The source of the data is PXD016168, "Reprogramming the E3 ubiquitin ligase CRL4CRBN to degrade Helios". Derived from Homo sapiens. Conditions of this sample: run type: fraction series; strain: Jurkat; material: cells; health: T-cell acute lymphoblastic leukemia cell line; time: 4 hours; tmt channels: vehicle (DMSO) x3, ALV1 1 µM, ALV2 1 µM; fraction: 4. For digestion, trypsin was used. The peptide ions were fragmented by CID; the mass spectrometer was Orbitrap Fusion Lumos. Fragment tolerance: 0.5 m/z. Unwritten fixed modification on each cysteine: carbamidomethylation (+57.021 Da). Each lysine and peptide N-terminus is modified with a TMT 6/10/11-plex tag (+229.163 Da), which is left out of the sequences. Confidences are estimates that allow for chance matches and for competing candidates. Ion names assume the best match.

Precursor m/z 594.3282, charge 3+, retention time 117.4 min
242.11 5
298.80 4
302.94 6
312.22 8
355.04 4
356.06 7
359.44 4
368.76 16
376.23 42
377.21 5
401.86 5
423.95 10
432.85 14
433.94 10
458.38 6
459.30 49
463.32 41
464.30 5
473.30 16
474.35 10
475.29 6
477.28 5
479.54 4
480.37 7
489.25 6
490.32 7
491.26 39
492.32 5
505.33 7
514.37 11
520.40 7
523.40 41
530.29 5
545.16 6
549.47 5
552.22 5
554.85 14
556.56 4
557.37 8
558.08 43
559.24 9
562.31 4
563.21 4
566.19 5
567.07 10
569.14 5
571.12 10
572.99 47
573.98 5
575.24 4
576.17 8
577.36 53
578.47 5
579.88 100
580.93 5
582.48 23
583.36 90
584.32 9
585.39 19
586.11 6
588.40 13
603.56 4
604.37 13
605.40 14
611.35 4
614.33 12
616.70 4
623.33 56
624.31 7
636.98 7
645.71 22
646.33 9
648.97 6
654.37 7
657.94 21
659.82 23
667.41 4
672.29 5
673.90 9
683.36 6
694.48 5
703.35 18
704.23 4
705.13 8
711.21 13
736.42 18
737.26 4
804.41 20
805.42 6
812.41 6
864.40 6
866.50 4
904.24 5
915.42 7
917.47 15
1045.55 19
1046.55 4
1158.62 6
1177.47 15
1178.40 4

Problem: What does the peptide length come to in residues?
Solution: Residue count: 11.

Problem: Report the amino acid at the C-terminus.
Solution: Lysine [K].

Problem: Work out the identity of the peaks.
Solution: 579.88 = b8^2+, 623.33 = y3, 459.30 = b6^2+, 376.23 = y1, 463.32 = y2, 523.40 = b7^2+, 659.82 = b9^2+, 804.41 = b5, 1045.55 = b7, 736.42 = y4, 703.35 = b10^2+ or y10-18^2+, 368.76 = y4^2+, 917.47 = b6, 432.85 = y5^2+, 554.85 = y7^2+, 605.40 = y3-18, 588.40 = precursor-18^3+, 514.37 = b7-18^2+, 423.95 = y5-18^2+, 624.31 = y3 13C, 489.25 = y6^2+, 864.40 = y5, 1158.62 = b8, 805.42 = b5 13C, 464.30 = y2 13C, 377.21 = y1 13C, 1046.55 = b7 13C, 737.26 = y4 13C

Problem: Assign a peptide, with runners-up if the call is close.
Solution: QLDSMIQLCSK
Match probability: 98%

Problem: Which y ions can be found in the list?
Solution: y1, y2, y3, y4, y5, y6 and y7.

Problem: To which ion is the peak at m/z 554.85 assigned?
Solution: Ion y7^2+ is the peak at m/z 554.85: the last 7 residues (MIQLCSK), charge 2+.

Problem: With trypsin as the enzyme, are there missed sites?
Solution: No site was missed.

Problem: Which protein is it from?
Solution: BRCA1-associated RING domain protein 1 (BARD1, Q99728), residues 100 to 110.